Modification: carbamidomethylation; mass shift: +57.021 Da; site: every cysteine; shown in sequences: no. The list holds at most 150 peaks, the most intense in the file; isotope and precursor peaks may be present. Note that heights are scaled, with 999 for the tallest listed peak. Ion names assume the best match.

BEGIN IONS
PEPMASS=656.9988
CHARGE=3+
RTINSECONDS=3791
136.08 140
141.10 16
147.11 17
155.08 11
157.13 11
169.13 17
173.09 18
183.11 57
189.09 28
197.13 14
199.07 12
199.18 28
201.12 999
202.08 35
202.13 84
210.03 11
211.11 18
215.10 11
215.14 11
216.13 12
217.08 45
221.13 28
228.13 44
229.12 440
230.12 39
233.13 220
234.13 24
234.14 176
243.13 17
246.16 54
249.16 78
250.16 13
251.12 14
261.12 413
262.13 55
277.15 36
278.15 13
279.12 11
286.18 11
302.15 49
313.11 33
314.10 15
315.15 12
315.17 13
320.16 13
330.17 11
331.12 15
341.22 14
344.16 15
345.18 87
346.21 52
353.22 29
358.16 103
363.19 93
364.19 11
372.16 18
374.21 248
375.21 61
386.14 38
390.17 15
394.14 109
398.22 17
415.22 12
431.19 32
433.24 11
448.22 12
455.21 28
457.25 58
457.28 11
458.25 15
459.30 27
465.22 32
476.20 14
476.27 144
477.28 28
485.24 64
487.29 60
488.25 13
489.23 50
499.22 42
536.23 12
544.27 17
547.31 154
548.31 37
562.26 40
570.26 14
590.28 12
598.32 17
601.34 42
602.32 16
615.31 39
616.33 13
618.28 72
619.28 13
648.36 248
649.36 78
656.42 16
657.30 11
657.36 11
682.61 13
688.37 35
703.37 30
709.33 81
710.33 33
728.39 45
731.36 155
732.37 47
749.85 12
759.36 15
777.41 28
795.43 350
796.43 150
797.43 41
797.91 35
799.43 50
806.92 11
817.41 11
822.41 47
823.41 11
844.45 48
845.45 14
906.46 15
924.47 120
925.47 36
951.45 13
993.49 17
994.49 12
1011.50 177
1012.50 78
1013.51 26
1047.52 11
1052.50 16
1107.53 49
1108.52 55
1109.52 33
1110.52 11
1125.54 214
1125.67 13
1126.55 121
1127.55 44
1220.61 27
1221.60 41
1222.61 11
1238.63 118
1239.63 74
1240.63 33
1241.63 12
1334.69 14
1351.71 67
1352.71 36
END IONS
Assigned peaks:
mz,ion
136.08,imm(Y)
147.11,y1
173.09,y3-H2O(2+)
189.09,internal SE-CO
199.07,internal SE-H2O
201.12,a2
202.08,internal NS
202.13,a2+i
211.11,b2-H2O
215.14,internal LE-CO
216.13,y2-H2O
217.08,internal SE
228.13,internal IN
229.12,b2
230.12,b2+i
233.13,internal PY-CO
234.13,internal PY-CO+i
234.14,y2
243.13,internal LE
249.16,internal YI-CO
250.16,internal YI-CO+i
261.12,internal PY
262.13,internal PY+i
277.15,internal YI
286.18,internal TAL
302.15,internal FTA-H2O
313.11,internal NSE-H2O
315.17,internal INS
320.16,internal FTA
330.17,a3
331.12,internal NSE
341.22,internal IIN
345.18,y3-H2O
358.16,b3
363.19,y3
364.19,y3+i
372.16,internal EPY-H2O
374.21,internal PYI
375.21,internal PYI+i
390.17,internal EPY
398.22,y7(2+)
415.22,internal TALE
433.24,internal FTAL
455.21,b4
476.27,y4
477.28,y4+i
487.29,internal PYII
547.31,y5
548.31,y5+i
590.28,a5
601.34,internal PYIIN
618.28,b5
619.28,b5+i
648.36,y6
649.36,y6+i
688.37,internal PYIINS
703.37,a6
731.36,b6
732.37,b6+i
777.41,y7-H2O
795.43,y7
796.43,y7+i
797.91,y14-NH3(2+)
844.45,b7
845.45,b7+i
906.46,y8-H2O
924.47,y8
925.47,y8+i
993.49,y9-H2O
994.49,y9-H2O+i
1011.50,y9
1012.50,y9+i
1013.51,y9+2i
1107.53,y10-H2O
1108.52,y10-NH3
1109.52,y10-NH3+i
1110.52,y10-NH3+2i
1125.54,y10
1126.55,y10+i
1127.55,y10+2i
1220.61,y11-H2O
1221.60,y11-NH3
1222.61,y11-NH3+i
1238.63,y11
1239.63,y11+i
1240.63,y11+2i
1241.63,y11+3i
1334.69,y12-NH3
1351.71,y12
1352.71,y12+i
Peptide matches:
#1 DLEPYIINSEFTALESK [99%]
Mods: none
Intensity explained: 82%
Bond coverage: 15 of 16
From protein: Phycobiliprotein ApcE (apcE, Q55544)
Location: 750-766
Precursor neutral mass: 1967.975 Da
Order not shown by the fragments: D1-L2
Probable co-eluting peptide: CIELAIANPADK (2+), giving y5 544.27, y6 615.31, y7 728.39, y8 799.43

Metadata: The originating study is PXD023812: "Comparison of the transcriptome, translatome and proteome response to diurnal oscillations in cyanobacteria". The sample material stems from Synechocystis sp. PCC 6803 substr. GT-I. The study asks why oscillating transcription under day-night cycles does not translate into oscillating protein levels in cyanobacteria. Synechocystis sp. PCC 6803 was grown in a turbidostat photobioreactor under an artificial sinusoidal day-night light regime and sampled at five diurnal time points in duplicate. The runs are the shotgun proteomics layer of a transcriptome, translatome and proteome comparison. Experimental condition: strain: PCC 6803 substrain GT-I; material: cells; medium: BG-11; setting: turbidostat photobioreactor, artificial day-night light regime, 7% CO2. The sample was digested using trypsin. The measurements used Q Exactive HF as the mass spectrometer and HCD for fragmentation.